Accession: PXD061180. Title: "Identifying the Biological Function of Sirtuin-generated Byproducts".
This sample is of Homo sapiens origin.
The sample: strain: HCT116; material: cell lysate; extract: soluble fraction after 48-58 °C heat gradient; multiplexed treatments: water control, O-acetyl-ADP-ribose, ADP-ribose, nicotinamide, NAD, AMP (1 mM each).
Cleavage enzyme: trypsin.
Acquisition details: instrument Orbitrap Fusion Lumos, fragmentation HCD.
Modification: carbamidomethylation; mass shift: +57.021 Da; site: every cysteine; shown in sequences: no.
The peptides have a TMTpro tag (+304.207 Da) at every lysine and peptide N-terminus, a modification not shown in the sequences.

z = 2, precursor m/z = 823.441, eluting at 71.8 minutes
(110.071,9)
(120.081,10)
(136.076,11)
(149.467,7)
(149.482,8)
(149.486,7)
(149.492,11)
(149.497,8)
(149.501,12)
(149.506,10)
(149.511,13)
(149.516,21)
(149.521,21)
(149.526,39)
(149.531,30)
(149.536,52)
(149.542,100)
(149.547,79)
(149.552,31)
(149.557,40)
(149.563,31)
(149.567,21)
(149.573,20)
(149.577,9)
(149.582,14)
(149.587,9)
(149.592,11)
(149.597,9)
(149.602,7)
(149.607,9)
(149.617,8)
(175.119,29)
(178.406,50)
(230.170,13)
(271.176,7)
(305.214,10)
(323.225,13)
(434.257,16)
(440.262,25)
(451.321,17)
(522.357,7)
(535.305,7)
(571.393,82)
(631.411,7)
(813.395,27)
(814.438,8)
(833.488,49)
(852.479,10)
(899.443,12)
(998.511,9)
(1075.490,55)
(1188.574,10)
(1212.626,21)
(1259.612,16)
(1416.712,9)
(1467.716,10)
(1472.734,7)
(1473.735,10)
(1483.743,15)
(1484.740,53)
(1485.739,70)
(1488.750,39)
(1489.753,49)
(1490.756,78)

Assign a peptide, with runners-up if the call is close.
ETYDFDIAVLR 0.99

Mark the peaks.
y1 +R at 175.119, y5 at 571.393, y7 +FD at 833.488, y10 +TYD at 1212.626, b1 +E at 434.257, b2 +T at 535.305, b4 +YD at 813.395, b6 +FD at 1075.490, b7 +I at 1188.574, b8 +A at 1259.612, y2-NH3 at 271.176, prec-H2O++ at 814.438, F immonium at 120.081, Y immonium at 136.076, intact tag at 305.214